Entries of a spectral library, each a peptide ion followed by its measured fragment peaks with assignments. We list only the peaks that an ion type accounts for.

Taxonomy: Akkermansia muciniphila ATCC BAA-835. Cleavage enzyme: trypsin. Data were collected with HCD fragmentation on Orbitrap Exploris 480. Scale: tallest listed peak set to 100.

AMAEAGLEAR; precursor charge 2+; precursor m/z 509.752
102.055 2 imm. E
104.053 4 imm. M
173.092 7 internal AE-CO
175.090 55 a(2)
175.118 9 y(1)
201.087 15 internal AE
203.085 39 b(2)
242.150 2 internal AGL
246.156 12 y(2)
272.124 7 internal AEA
274.122 12 b(3)
332.129 3 internal MAE
375.202 7 y(3)
403.164 5 b(4)
488.283 5 y(4)
545.303 42 y(5)
599.316 1 y(6)-NH3
616.341 71 y(6)
727.371 5 y(7)-H2O
745.383 44 y(7)
798.416 4 y(8)-H2O
816.420 100 y(8)
ID confidence: 0.99

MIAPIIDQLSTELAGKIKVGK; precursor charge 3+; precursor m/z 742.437
101.071 25 imm. Q
102.055 12 imm. E
104.053 17 imm. M
129.066 7 internal AG
129.102 98 y(1)-H2O
141.102 15 internal AP-CO
147.113 9 y(1)
169.097 19 internal AP
173.129 8 internal LS-CO
183.149 25 internal PI-CO
186.123 7 y(2)-H2O
201.124 10 internal LS
204.135 7 y(2)
211.144 19 internal PI
217.137 100 a(2)
244.092 9 internal DQ
245.132 51 b(2)
282.182 11 internal IAP
303.204 7 y(3)
316.168 21 b(3)
357.177 7 internal IDQ
431.297 9 y(4)
439.258 9 internal PIID
637.383 39 y(18)³⁺
661.062 12 y(19)³⁺
680.401 7 internal PIIDQL
729.494 13 y(7)
736.421 8 precursor-H2O³⁺
793.960 24 y(15)²⁺
800.549 11 y(8)
841.989 8 y(16)-NH3²⁺
850.504 51 y(16)²⁺
907.047 16 y(17)²⁺
955.570 74 y(18)²⁺
991.086 41 y(19)²⁺
1143.705 7 y(11)
1230.750 17 y(12)
1343.828 7 y(13)
ID confidence: 0.99